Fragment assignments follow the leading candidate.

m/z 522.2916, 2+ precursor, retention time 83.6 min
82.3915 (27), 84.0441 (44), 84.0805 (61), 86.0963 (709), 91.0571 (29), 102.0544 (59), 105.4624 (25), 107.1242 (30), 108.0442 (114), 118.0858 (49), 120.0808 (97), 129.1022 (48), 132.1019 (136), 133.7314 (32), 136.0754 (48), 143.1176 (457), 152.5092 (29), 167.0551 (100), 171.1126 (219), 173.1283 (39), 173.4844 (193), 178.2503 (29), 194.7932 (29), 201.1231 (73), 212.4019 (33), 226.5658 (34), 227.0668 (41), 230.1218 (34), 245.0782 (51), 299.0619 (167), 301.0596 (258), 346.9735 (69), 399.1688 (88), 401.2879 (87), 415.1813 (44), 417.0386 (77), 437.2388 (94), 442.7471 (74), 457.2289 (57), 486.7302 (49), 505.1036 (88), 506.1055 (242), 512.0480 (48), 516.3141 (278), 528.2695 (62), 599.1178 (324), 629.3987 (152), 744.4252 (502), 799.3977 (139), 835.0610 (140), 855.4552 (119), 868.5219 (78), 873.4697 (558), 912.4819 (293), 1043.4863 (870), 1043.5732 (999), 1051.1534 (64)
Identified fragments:
ion	m/z
y1 +L	132.10
y3 +RI	401.29
y4 +D	516.31
y5 +I	629.40
y6 +D	744.43
y7 +E	873.47
y7^2	437.24
b2 +GL	171.11
b4 +ED	415.18
b5 +I	528.27
b7 +DR	799.40
b8 +I	912.48
y7-H2O	855.46
a2	143.12
precursor	1043.57
int. ED-H2O	227.07
int. ED	245.08
imm(E-H2O)	84.04
imm(L/I)	86.10
imm(E)	102.05
Possible identities:
1. GLEDIDRIL, 99%
Mods: none
Calculated monoisotopic mass: 1042.5659 Da
Precursor error: +2.7 ppm
Explained intensity: 57%
Cleavages seen: 7 of 8
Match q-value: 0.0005
Protein match: Ribosome quality control complex subunit TCF25 (TCF25, Q9BQ70)
Location: 146-154

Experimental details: The sample was prepared from Homo sapiens. Enzyme: none (no digestion step). Measurements were performed with Orbitrap Fusion as the instrument.